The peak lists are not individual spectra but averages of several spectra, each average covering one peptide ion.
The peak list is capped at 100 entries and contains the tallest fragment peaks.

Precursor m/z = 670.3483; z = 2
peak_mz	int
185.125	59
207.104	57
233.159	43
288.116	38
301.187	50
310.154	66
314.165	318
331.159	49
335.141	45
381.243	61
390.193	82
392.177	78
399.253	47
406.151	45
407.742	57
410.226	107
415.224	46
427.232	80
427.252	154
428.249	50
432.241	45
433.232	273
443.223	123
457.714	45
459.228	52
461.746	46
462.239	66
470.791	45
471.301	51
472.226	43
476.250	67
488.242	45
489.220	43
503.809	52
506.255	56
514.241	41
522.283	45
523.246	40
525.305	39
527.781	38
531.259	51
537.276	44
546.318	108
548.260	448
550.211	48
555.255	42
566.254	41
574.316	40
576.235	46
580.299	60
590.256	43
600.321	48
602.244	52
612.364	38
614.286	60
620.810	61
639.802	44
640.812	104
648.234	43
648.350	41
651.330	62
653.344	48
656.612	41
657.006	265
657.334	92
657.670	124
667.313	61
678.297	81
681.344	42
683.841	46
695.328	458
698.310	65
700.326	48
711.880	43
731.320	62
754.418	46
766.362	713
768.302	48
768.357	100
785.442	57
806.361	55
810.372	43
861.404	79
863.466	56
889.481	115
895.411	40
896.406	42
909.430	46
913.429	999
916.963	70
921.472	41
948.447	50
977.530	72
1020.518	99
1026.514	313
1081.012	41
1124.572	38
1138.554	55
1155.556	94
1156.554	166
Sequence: AIELFAFDTANK 99%
Mods: none
Formula: C62H94N14O19
Matched intensity: 48%
Order taken from the database: A1-I2, T9-K12
Peak annotations: {"913.429": "y8", "766.362": "y7", "695.328": "y6", "548.260": "y5", "314.165": "b3", "1026.514": "y9", "433.232": "y4", "427.252": "b4", "546.318": "a5", "1155.556": "y10", "390.193": "int(ELF)", "678.297": "y6-NH3", "185.125": "b2", "428.249": "b4 iso1", "399.253": "a4", "415.224": "y4-H2O", "896.406": "y8-NH3", "574.316": "b5", "895.411": "y8-H2O", "288.116": "int(DTA)"}

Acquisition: The biological source of the sample is Zea mays. The fragmentation method was CID.